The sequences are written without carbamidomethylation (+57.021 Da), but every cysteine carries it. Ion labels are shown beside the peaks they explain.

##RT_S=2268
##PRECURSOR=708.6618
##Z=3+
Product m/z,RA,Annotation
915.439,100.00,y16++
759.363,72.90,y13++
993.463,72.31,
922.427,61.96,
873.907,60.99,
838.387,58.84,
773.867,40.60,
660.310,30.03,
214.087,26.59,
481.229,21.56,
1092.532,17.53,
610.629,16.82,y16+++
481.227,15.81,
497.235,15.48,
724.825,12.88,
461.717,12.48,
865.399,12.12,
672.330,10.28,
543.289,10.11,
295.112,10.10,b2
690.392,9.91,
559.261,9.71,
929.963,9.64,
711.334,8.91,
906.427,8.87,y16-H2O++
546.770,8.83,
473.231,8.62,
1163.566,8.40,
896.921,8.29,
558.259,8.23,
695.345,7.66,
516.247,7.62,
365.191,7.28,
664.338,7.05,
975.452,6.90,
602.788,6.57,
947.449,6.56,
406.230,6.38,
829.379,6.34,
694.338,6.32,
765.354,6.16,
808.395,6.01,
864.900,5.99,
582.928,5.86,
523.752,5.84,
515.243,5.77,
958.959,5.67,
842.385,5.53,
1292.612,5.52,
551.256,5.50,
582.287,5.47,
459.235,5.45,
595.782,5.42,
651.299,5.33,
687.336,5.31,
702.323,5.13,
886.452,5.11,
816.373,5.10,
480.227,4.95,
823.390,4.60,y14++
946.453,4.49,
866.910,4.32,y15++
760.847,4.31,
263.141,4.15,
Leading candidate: FM[Oxidation]PSQADDEAHQLSYLQK
Confidence: 0.60
Neutral mass: 2122.964 Da

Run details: Species of origin: Arabidopsis thaliana. Recorded for this sample: extract: IgG bead affinity purification, in-gel tryptic digest. The digesting enzyme was trypsin. The measurements were made on maXis.